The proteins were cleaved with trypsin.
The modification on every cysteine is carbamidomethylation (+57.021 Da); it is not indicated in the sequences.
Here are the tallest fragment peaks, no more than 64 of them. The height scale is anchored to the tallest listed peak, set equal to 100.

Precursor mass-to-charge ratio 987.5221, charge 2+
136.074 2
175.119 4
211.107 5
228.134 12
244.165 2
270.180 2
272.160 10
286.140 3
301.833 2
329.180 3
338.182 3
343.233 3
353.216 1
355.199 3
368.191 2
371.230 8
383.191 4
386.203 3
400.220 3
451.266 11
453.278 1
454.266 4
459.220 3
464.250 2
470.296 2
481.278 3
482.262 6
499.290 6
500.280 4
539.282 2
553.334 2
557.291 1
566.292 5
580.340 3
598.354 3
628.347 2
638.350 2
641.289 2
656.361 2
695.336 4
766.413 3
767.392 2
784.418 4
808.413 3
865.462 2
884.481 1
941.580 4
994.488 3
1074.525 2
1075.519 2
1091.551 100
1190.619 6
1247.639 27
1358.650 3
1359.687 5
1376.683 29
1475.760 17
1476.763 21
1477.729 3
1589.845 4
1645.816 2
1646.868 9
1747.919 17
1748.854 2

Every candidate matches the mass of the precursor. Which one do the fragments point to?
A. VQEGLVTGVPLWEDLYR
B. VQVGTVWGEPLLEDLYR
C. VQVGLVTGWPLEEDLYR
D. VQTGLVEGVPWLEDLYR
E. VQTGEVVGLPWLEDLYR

Chosen: D (VQTGLVEGVPWLEDLYR). Matched b and y ions per candidate: 11 for A, 7 for B, 7 for C, 17 for D and 11 for E.

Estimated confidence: 0.99
Marked peaks: imm(Y) at 136.074 | y1 at 175.119 | b2-17 at 211.107 | b2 at 228.134 | int. GLV at 270.180 | int. TGL at 272.160 | int. VEG at 286.140 | b3 at 329.180 | y2 at 338.182 | b4-18 at 368.191 | int. TGLV at 371.230 | int. EGVP at 383.191 | b4 at 386.203 | int. QTGL at 400.220 | y3 at 451.266 | b5-18 at 481.278 | b5-17 at 482.262 | b5 at 499.290 | y4 at 566.292 | b6-18 at 580.340 | b6 at 598.354 | int. PWLED at 641.289 | y5 at 695.336 | b8-18 at 766.413 | b8-17 at 767.392 | b8 at 784.418 | y6 at 808.413 | y8-17 at 1074.525 | y8 at 1091.551 | y9 at 1190.619 | y10 at 1247.639 | y11 at 1376.683 | y12 at 1475.760 | y12 isotope at 1476.763